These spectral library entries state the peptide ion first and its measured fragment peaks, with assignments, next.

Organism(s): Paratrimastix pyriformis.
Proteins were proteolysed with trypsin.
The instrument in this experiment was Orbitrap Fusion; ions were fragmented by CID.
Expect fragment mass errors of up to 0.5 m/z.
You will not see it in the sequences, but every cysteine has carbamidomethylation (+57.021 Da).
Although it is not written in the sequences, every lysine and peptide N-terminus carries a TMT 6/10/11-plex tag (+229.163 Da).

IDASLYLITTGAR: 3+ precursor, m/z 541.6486
mz:158.0; rel:19
mz:175.2; rel:48; id:y(1)
mz:199.3; rel:12
mz:227.4; rel:16
mz:230.3; rel:14
mz:246.2; rel:73; id:y(2)
mz:249.2; rel:13
mz:268.2; rel:17
mz:292.3; rel:12
mz:300.9; rel:19
mz:303.2; rel:487; id:y(3)
mz:304.2; rel:58
mz:309.9; rel:90; id:y(6)^2
mz:356.4; rel:26
mz:357.5; rel:22
mz:365.3; rel:38
mz:366.4; rel:104; id:y(7)^2
mz:404.2; rel:361; id:y(4)
mz:405.2; rel:89; id:y(4) isotope
mz:416.8; rel:12
mz:438.8; rel:12
mz:446.8; rel:338; id:b(6)^2
mz:447.6; rel:133
mz:451.8; rel:11
mz:458.2; rel:22
mz:461.6; rel:12
mz:463.0; rel:13
mz:469.2; rel:22
mz:481.1; rel:23
mz:487.8; rel:17
mz:489.3; rel:15
mz:492.5; rel:12
mz:498.3; rel:12
mz:502.3; rel:38
mz:503.5; rel:999; id:b(7)^2
mz:505.3; rel:684; id:y(5)
mz:506.3; rel:181; id:y(5) isotope
mz:509.1; rel:17
mz:512.0; rel:14
mz:520.6; rel:18
mz:521.3; rel:58
mz:524.1; rel:35
mz:526.6; rel:42
mz:528.4; rel:22
mz:529.8; rel:661
mz:530.9; rel:79
mz:532.8; rel:33
mz:534.0; rel:19
mz:534.7; rel:33
mz:535.7; rel:58
mz:537.2; rel:14
mz:560.0; rel:621; id:b(8)^2
mz:564.6; rel:19
mz:565.3; rel:40
mz:596.3; rel:20
mz:598.2; rel:35
mz:599.0; rel:17
mz:600.3; rel:34
mz:601.3; rel:95; id:b(9)-18^2 or y(6)-17
mz:602.5; rel:17
mz:610.6; rel:676; id:b(9)^2
mz:615.2; rel:16
mz:616.3; rel:61; id:b(4)
mz:618.4; rel:519; id:y(6)
mz:619.4; rel:134; id:y(6) isotope
mz:620.1; rel:31
mz:621.5; rel:15
mz:629.9; rel:25
mz:643.3; rel:31
mz:650.6; rel:24
mz:651.7; rel:461
mz:652.4; rel:514
mz:653.2; rel:29
mz:654.3; rel:12
mz:661.0; rel:198; id:b(10)^2
mz:661.7; rel:49
mz:677.8; rel:63
mz:680.5; rel:175; id:b(11)-18^2
mz:681.9; rel:27
mz:689.6; rel:51; id:b(11)^2
mz:690.3; rel:12
mz:701.4; rel:15
mz:704.9; rel:12
mz:711.8; rel:12
mz:712.6; rel:52
mz:713.3; rel:20
mz:715.2; rel:16
mz:721.4; rel:17
mz:725.0; rel:56; id:b(12)^2
mz:725.9; rel:32
mz:729.4; rel:227; id:b(5)
mz:730.5; rel:78; id:b(5) isotope
mz:731.5; rel:129; id:y(7)
mz:732.4; rel:55; id:y(7) isotope
mz:892.5; rel:247; id:b(6)
mz:893.5; rel:105; id:b(6) isotope
mz:894.5; rel:62
mz:895.7; rel:36
mz:1005.6; rel:170; id:b(7)
mz:1006.8; rel:67; id:b(7) isotope
Assignment confidence: 0.99

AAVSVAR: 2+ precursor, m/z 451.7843
mz:143.1; rel:10
mz:157.2; rel:20
mz:158.1; rel:209; id:y(1)-17
mz:159.0; rel:10
mz:173.1; rel:13
mz:175.1; rel:578; id:y(1)
mz:175.9; rel:24
mz:186.1; rel:72
mz:187.0; rel:15
mz:188.1; rel:13
mz:229.2; rel:241; id:y(2)-17
mz:230.3; rel:332
mz:246.2; rel:35; id:y(2)
mz:270.6; rel:22
mz:272.3; rel:11
mz:273.2; rel:130; id:a(1)
mz:279.8; rel:14
mz:301.2; rel:228; id:b(1)
mz:306.1; rel:14
mz:315.2; rel:13
mz:320.2; rel:78
mz:328.2; rel:63; id:y(3)-17
mz:329.3; rel:34
mz:344.4; rel:38
mz:345.4; rel:28
mz:364.6; rel:22
mz:370.5; rel:10
mz:372.2; rel:206; id:b(2)
mz:373.0; rel:15
mz:380.3; rel:10
mz:403.9; rel:10
mz:415.3; rel:27; id:y(4)-17
mz:420.9; rel:28
mz:421.7; rel:20
mz:427.9; rel:25
mz:428.7; rel:39
mz:429.6; rel:11
mz:430.9; rel:166
mz:432.3; rel:115; id:y(4)
mz:433.1; rel:24; id:y(4) isotope
mz:434.0; rel:19
mz:435.9; rel:17
mz:436.8; rel:125
mz:439.4; rel:12
mz:442.9; rel:609; id:p-18^2
mz:471.3; rel:274; id:b(3)
mz:472.1; rel:26; id:b(3) isotope
mz:519.4; rel:12
mz:528.3; rel:11
mz:530.3; rel:14
mz:531.3; rel:149; id:y(5)
mz:532.0; rel:18
mz:540.3; rel:254; id:b(4)-18
mz:541.2; rel:11; id:b(4)-18 isotope
mz:558.4; rel:555; id:b(4)
mz:585.0; rel:13
mz:602.3; rel:410; id:y(6)
mz:603.3; rel:29; id:y(6) isotope
mz:611.4; rel:28
mz:627.5; rel:15
mz:629.4; rel:122; id:a(5)
mz:639.4; rel:359; id:b(5)-18
mz:640.6; rel:18
mz:656.3; rel:19
mz:657.4; rel:816; id:b(5)
mz:658.6; rel:28
mz:673.4; rel:319
mz:674.8; rel:21
mz:700.5; rel:44; id:a(6)
mz:710.4; rel:15
mz:727.2; rel:22
mz:728.4; rel:999; id:b(6)
mz:729.6; rel:80; id:b(6) isotope
mz:730.5; rel:63
mz:744.5; rel:184
mz:745.4; rel:221
mz:746.5; rel:140
mz:747.4; rel:780
mz:748.5; rel:799
mz:750.1; rel:18
mz:774.2; rel:12
mz:776.3; rel:18
Assignment confidence: 0.99

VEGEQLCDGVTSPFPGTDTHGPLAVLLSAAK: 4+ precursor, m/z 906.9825
mz:333.0; rel:32
mz:376.2; rel:157; id:y(1)
mz:377.2; rel:52; id:y(1) isotope
mz:443.5; rel:36
mz:447.3; rel:563; id:y(2)
mz:448.2; rel:117; id:y(2) isotope
mz:449.1; rel:32
mz:518.4; rel:114; id:y(3)
mz:605.3; rel:110; id:y(4)
mz:606.2; rel:60
mz:610.3; rel:40
mz:620.5; rel:36
mz:622.7; rel:28
mz:659.0; rel:147; id:b(10)^2
mz:700.8; rel:52
mz:707.3; rel:36
mz:708.9; rel:35
mz:709.7; rel:35
mz:710.3; rel:31
mz:717.5; rel:27
mz:718.4; rel:29; id:y(5)
mz:731.0; rel:32
mz:735.5; rel:31
mz:743.6; rel:64
mz:744.3; rel:194; id:a(5)
mz:752.5; rel:34
mz:772.4; rel:37; id:b(5)
mz:791.6; rel:27
mz:797.9; rel:37
mz:799.7; rel:50
mz:801.4; rel:49
mz:807.2; rel:39
mz:825.3; rel:58
mz:829.5; rel:34
mz:846.3; rel:28
mz:855.0; rel:41
mz:858.5; rel:29
mz:861.3; rel:38
mz:866.7; rel:30
mz:874.1; rel:34
mz:875.3; rel:76
mz:878.8; rel:38
mz:885.3; rel:75
mz:886.7; rel:28
mz:889.7; rel:60
mz:893.4; rel:79
mz:894.5; rel:39
mz:895.7; rel:134
mz:898.4; rel:37
mz:926.4; rel:34
mz:928.5; rel:35
mz:930.6; rel:31; id:y(7)
mz:932.5; rel:192
mz:933.2; rel:34
mz:934.1; rel:39
mz:939.7; rel:95
mz:964.6; rel:43
mz:970.3; rel:524
mz:985.6; rel:29
mz:1002.3; rel:40
mz:1008.1; rel:705
mz:1011.1; rel:28
mz:1024.9; rel:82
mz:1028.7; rel:37
mz:1031.2; rel:223
mz:1033.5; rel:34
mz:1037.3; rel:175
mz:1038.5; rel:31
mz:1043.0; rel:34
mz:1049.1; rel:42
mz:1052.7; rel:76
mz:1054.0; rel:55
mz:1054.9; rel:999
mz:1056.5; rel:49
mz:1060.6; rel:159
mz:1061.3; rel:299; id:y(19)^2
mz:1062.4; rel:105
mz:1078.6; rel:43
mz:1084.1; rel:88
mz:1084.8; rel:328
mz:1087.3; rel:27
mz:1096.0; rel:31
mz:1105.0; rel:89; id:y(20)^2
mz:1105.8; rel:51
mz:1109.9; rel:29
mz:1155.6; rel:147; id:y(21)^2
mz:1157.1; rel:30
mz:1160.4; rel:54
mz:1217.4; rel:39
mz:1273.1; rel:29
mz:1291.8; rel:28
mz:1313.3; rel:27
mz:1317.9; rel:39
mz:1348.9; rel:61
mz:1397.9; rel:51
mz:1398.6; rel:109
mz:1418.7; rel:38
mz:1454.8; rel:30
mz:1457.6; rel:27
mz:1504.7; rel:29; id:b(12)
Assignment confidence: 0.99

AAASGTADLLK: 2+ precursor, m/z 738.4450
mz:230.2; rel:159
mz:273.3; rel:76; id:a(1)
mz:301.3; rel:192; id:b(1)
mz:344.4; rel:49; id:a(2)
mz:372.3; rel:208; id:b(2)
mz:373.2; rel:24; id:b(2) isotope
mz:376.4; rel:382; id:y(1)
mz:377.5; rel:10; id:y(1) isotope
mz:415.3; rel:47; id:a(3)
mz:443.2; rel:266; id:b(3)
mz:444.2; rel:19; id:b(3) isotope
mz:489.4; rel:174; id:y(2)
mz:499.6; rel:21
mz:502.1; rel:10
mz:502.8; rel:14
mz:512.3; rel:30; id:b(4)-18
mz:530.3; rel:148; id:b(4)
mz:535.0; rel:11
mz:559.1; rel:13
mz:584.4; rel:12
mz:587.3; rel:78; id:b(5)
mz:601.3; rel:19
mz:602.4; rel:956; id:y(3)
mz:603.6; rel:51; id:y(3) isotope
mz:605.3; rel:20
mz:612.1; rel:12
mz:644.4; rel:25
mz:659.8; rel:86
mz:660.7; rel:30
mz:670.2; rel:19
mz:687.3; rel:11
mz:688.3; rel:139; id:b(6)
mz:700.4; rel:13
mz:706.4; rel:12
mz:707.4; rel:28
mz:711.3; rel:18
mz:714.5; rel:12
mz:715.4; rel:22
mz:716.5; rel:198
mz:717.4; rel:372; id:y(4)
mz:720.4; rel:67
mz:723.2; rel:19
mz:729.4; rel:387; id:p-18^2
mz:730.7; rel:18
mz:741.5; rel:17
mz:759.4; rel:73; id:b(7)
mz:777.4; rel:20
mz:787.8; rel:13
mz:788.5; rel:117; id:y(5)
mz:791.4; rel:10
mz:805.3; rel:14
mz:823.1; rel:14
mz:830.3; rel:11
mz:856.4; rel:34; id:b(8)-18
mz:873.6; rel:37
mz:874.5; rel:999; id:b(8)
mz:876.5; rel:19
mz:889.6; rel:98; id:y(6)
mz:946.7; rel:208; id:y(7)
mz:947.7; rel:11; id:y(7) isotope
mz:959.7; rel:17
mz:987.6; rel:226; id:b(9)
mz:988.9; rel:13
mz:991.9; rel:11
mz:997.8; rel:16
mz:1015.6; rel:21; id:y(8)-18
mz:1030.1; rel:19
mz:1033.8; rel:341; id:y(8)
mz:1035.4; rel:12
mz:1086.7; rel:11
mz:1100.7; rel:259; id:b(10)
mz:1101.6; rel:26; id:b(10) isotope
mz:1102.4; rel:13
mz:1103.8; rel:10
mz:1104.8; rel:213; id:y(9)
mz:1105.9; rel:12; id:y(9) isotope
mz:1117.7; rel:15
mz:1118.7; rel:39
mz:1157.9; rel:19
mz:1175.8; rel:225; id:y(10)
mz:1176.5; rel:42
mz:1246.8; rel:124
mz:1299.9; rel:21
mz:1300.8; rel:55
mz:1301.8; rel:12
mz:1304.0; rel:23
mz:1317.9; rel:377
mz:1319.1; rel:307
mz:1321.0; rel:80
mz:1322.0; rel:179
mz:1322.9; rel:18
Assignment confidence: 0.99

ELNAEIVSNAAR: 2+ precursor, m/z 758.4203
mz:230.3; rel:96
mz:262.3; rel:65
mz:301.1; rel:35
mz:331.2; rel:100; id:a(1)
mz:344.2; rel:34
mz:359.3; rel:296; id:b(1)
mz:376.3; rel:38
mz:414.5; rel:36
mz:428.1; rel:30
mz:444.3; rel:41; id:a(2)
mz:450.3; rel:49
mz:472.3; rel:132; id:b(2)
mz:484.3; rel:34
mz:501.3; rel:51; id:y(5)-17
mz:518.3; rel:120; id:y(5)
mz:520.1; rel:32
mz:533.8; rel:51
mz:537.1; rel:38
mz:558.3; rel:39
mz:577.2; rel:44
mz:586.4; rel:275; id:b(3)
mz:587.4; rel:27; id:b(3) isotope
mz:600.0; rel:45
mz:617.3; rel:112; id:y(6)
mz:626.7; rel:48
mz:629.3; rel:42
mz:635.9; rel:89
mz:653.0; rel:41
mz:656.5; rel:53
mz:657.5; rel:209; id:b(4)
mz:667.6; rel:33
mz:671.6; rel:60
mz:681.2; rel:36
mz:685.6; rel:29
mz:688.6; rel:47
mz:694.3; rel:129
mz:695.5; rel:33
mz:696.3; rel:32
mz:704.8; rel:53
mz:709.8; rel:34
mz:711.3; rel:65
mz:714.9; rel:67
mz:717.2; rel:41
mz:721.0; rel:27
mz:726.2; rel:97
mz:726.9; rel:69
mz:728.5; rel:62
mz:729.2; rel:56
mz:730.4; rel:328; id:y(7)
mz:731.5; rel:94; id:y(7) isotope
mz:732.4; rel:45
mz:733.4; rel:82
mz:735.0; rel:32
mz:736.2; rel:98
mz:737.3; rel:191
mz:738.3; rel:27
mz:740.5; rel:114
mz:741.3; rel:88
mz:742.2; rel:32
mz:743.2; rel:62
mz:743.9; rel:60
mz:745.1; rel:35
mz:746.9; rel:96
mz:749.6; rel:999; id:p-18^2
mz:750.7; rel:46
mz:751.6; rel:45
mz:770.0; rel:30
mz:786.4; rel:418; id:b(5)
mz:787.5; rel:29; id:b(5) isotope
mz:845.5; rel:30
mz:859.5; rel:163; id:y(8)
mz:875.2; rel:35
mz:882.6; rel:34
mz:899.6; rel:351; id:b(6)
mz:901.2; rel:39
mz:920.0; rel:35
mz:930.5; rel:169; id:y(9)
mz:954.5; rel:39
mz:959.1; rel:40
mz:998.6; rel:278; id:b(7)
mz:1027.5; rel:65
mz:1028.6; rel:32
mz:1044.6; rel:269; id:y(10)
mz:1085.7; rel:44; id:b(8)
mz:1115.4; rel:27
mz:1116.6; rel:62
mz:1157.7; rel:369; id:y(11)
mz:1158.7; rel:34; id:y(11) isotope
mz:1199.8; rel:51; id:b(9)
mz:1215.8; rel:28
mz:1270.9; rel:91
mz:1284.9; rel:44
mz:1286.9; rel:64
mz:1340.8; rel:36
mz:1341.8; rel:117; id:b(11)
mz:1357.9; rel:220
mz:1358.9; rel:348
mz:1359.9; rel:78
mz:1360.8; rel:112
mz:1361.8; rel:180
Assignment confidence: 0.99